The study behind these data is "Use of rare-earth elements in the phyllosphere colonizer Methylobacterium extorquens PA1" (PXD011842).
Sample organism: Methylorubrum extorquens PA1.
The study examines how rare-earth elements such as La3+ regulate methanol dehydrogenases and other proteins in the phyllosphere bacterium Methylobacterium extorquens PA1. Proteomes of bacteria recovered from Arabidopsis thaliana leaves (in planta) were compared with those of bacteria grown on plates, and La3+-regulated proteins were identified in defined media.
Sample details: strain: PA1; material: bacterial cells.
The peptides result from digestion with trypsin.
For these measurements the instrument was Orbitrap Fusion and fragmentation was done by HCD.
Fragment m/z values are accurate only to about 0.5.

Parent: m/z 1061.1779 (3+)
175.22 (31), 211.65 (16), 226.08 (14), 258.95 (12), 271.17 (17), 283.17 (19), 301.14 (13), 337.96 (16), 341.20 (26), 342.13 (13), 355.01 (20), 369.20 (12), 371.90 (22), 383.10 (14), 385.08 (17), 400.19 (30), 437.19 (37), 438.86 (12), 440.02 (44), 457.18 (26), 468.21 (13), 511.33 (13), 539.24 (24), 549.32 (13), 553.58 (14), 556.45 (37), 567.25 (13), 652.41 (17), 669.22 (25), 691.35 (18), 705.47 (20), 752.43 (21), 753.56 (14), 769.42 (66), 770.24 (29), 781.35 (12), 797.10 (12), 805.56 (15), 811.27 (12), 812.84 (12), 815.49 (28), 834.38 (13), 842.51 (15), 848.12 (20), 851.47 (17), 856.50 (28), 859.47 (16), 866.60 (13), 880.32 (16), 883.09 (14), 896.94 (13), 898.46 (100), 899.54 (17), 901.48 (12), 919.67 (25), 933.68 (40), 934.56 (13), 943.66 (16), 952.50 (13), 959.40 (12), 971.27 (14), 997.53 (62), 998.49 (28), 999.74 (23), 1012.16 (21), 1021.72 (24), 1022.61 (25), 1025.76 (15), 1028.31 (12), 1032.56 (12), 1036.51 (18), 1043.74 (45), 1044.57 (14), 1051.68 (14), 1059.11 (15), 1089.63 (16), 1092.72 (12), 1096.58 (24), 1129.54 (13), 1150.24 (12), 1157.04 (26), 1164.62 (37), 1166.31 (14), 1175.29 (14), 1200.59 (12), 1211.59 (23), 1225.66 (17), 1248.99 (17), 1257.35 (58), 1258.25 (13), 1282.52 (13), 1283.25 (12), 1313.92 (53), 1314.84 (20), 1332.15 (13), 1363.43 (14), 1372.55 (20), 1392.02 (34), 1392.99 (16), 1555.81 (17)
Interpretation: VGNEGVITVEEAKTAETELDVVEGM(ox)QFDR (prob. 99%)
Modified residues: oxidation on M25
Chemical formula: C134H217N35O52S
Cleavages seen: 15 of 28
Precursor neutral mass: 3180.512 Da
Residues the ladder does not order: V1-N3, T8-V9, E11-A15, E16-L19, G24-Q26, F27-D28
Marked peaks:
  175.22 y1
  437.19 y3
  769.42 y6
  898.46 y7
  997.53 y8
  1096.58 y9
  1211.59 y10
  842.51 y14²⁺
  1092.72 y19²⁺
  1157.04 y20²⁺
  1257.35 y22²⁺
  1313.92 y23²⁺
  1363.43 y24²⁺
  1392.02 y25²⁺
  271.17 b3
  400.19 b4
  457.18 b5
  556.45 b6
  669.22 b7
  1043.74 b20²⁺
  880.32 y7-H2O
  539.24 b6-NH3
  652.41 b7-NH3
  851.47 b9-H2O
  752.43 b8-H2O or y6-NH3
  1028.31 y18²⁺ or y28³⁺
  770.24 y6 iso1
  899.54 y7 iso1